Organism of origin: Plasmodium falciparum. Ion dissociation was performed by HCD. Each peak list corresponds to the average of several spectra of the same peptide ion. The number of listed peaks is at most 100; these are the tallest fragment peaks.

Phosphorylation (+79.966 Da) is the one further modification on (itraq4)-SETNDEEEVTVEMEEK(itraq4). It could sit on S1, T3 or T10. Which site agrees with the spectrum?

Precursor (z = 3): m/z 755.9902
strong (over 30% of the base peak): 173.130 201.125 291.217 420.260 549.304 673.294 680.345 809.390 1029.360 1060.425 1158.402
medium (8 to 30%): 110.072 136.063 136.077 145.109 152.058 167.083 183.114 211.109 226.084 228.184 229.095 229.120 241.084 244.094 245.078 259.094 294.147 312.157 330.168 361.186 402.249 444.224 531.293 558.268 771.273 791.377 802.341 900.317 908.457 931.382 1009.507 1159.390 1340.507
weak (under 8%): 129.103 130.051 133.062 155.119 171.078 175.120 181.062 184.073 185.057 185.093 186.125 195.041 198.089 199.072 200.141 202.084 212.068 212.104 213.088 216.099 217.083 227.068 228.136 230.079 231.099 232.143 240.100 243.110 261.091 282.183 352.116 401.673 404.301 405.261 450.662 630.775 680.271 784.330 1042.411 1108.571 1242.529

So it is T3: (itraq4)-SET(ph)NDEEEVTVEMEEK(itraq4). The observation of b1 at 232.143 and b2 at 361.186 is consistent with T3 and inconsistent with S1. b6 at 900.317, b7 at 1029.360 and b8 at 1158.402 can be explained by T3 but not by T10.

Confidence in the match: 99%
Annotated peaks: y1 (291.22); y5 (809.39); y2 (420.26); y4 (680.35); y3 (549.30); b8 (1158.40); b7 (1029.36); VT-CO internal (173.13); VT internal (201.13); b8-H3PO4 (1060.43); b5-H3PO4 (673.29); b7-H3PO4 (931.38); b6 (900.32); EE internal (259.09); y2-H2O (402.25); b6-H3PO4 (802.34); b3-H3PO4 (444.22); y3-H2O (531.29); EE-H2O internal (241.08); VT-H2O internal (183.11); y6 (908.46); y5-H2O (791.38); tag ion (145.11); b5 (771.27); y7 (1009.51); b8 M+1 (1159.39); DE internal (245.08); b4-H3PO4 (558.27); EVT-H2O internal (312.16); EV internal (229.12); EV-H2O internal (211.11); EVT internal (330.17); b2 (361.19); b10-H2O (1340.51); EM internal (261.09); ND internal (230.08); DE-CO internal (217.08); EE-CO internal (231.10); b1 (232.14); DE-H2O internal (227.07); y8 (1108.57); ND-CO internal (202.08)